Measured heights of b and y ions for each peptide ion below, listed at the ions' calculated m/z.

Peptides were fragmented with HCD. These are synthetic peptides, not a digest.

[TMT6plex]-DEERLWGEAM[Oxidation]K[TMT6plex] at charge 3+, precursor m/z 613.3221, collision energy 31
<pre>
376.276;50 y1
380.195;50 b4^2
474.240;100 b2
594.348;50 y3
622.809;100 b8^2
682.863;50 y9^2
</pre>

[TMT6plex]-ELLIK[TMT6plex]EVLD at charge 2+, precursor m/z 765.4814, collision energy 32
<pre>
247.129;2 y2
359.213;19 b1
472.297;15 b2
473.295;2 y6^2
528.365;19 b5^2
585.381;17 b3
586.379;4 y8^2
592.886;57 b6^2
642.421;100 b7^2
698.465;19 b4
698.963;96 b8^2
832.498;11 y5
945.582;8 y6
1058.666;7 y7
1171.750;7 y8
</pre>

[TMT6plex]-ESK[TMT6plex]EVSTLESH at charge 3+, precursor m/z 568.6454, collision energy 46
<pre>
156.077;100 y1
243.109;26 y2
359.213;10 b1
372.151;3 y3
402.255;6 b3^2
446.245;3 b2
466.776;46 b4^2
516.310;21 b5^2
559.827;39 b6^2
610.350;29 b7^2
666.892;5 b8^2
932.545;3 b4
</pre>

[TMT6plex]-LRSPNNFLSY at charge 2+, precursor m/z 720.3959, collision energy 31
<pre>
182.081;10 y1
269.113;20 y2
343.254;3 b1
382.197;2 y3
399.245;4 b5^2
456.267;35 b6^2
499.355;3 b2
529.801;96 b7^2
586.343;100 b8^2
629.859;62 b9^2
797.483;4 b5
854.404;2 y7
911.526;13 b6
1058.594;17 b7
1097.537;3 y9
1171.678;10 b8
1258.711;2 b9
</pre>

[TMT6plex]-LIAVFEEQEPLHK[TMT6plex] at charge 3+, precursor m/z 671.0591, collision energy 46
<pre>
257.171;39 y2^2
313.713;3 y3^2
343.254;44 b1
362.239;2 y4^2
376.276;68 y1
456.338;47 b2
513.335;49 y2
527.375;100 b3
626.444;86 b4
723.471;18 y4
773.512;26 b5
852.514;1 y5
902.555;17 b6
1031.597;6 b7
1159.656;1 b8
</pre>

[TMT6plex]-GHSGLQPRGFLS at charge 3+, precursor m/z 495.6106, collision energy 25
<pre>
106.050;26 y1
212.629;5 b2^2
219.134;7 y2
256.145;8 b3^2
284.656;21 b4^2
338.692;6 y6^2
341.198;27 b5^2
402.722;1 y7^2
405.227;65 b6^2
424.251;18 b2
511.283;2 b3
531.291;3 y10^2
531.804;4 b8^2
560.315;3 b9^2
568.304;11 b4
579.325;1 y5
633.849;100 b10^2
676.378;81 y6
681.388;18 b5
690.391;84 b11^2
804.436;17 y7
809.447;4 b6
917.520;3 y8
974.542;3 y9
1062.601;1 b8
</pre>

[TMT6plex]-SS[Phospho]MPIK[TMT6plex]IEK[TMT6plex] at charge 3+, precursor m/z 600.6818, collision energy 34
<pre>
317.202;19 b1
376.276;25 y1
484.201;13 b2
488.334;17 y4^2
505.318;19 y2
544.876;5 y5^2
591.822;13 b6^2
593.402;100 y6^2
615.241;4 b3
618.402;20 y3
648.364;4 b7^2
658.922;81 y7^2
712.885;5 b8^2
975.660;3 y4
</pre>

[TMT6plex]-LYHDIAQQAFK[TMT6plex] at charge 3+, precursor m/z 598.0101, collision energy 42
<pre>
322.192;26 b3^2
343.254;15 b1
376.276;28 y1
379.705;100 b4^2
436.247;8 b5^2
471.766;5 b6^2
506.318;38 b2
523.344;23 y2
535.795;2 b7^2
594.381;19 y3
643.377;6 b3
722.440;6 y4
758.403;25 b4
850.498;1 y5
871.488;4 b5
921.536;2 y6
942.525;3 b6
</pre>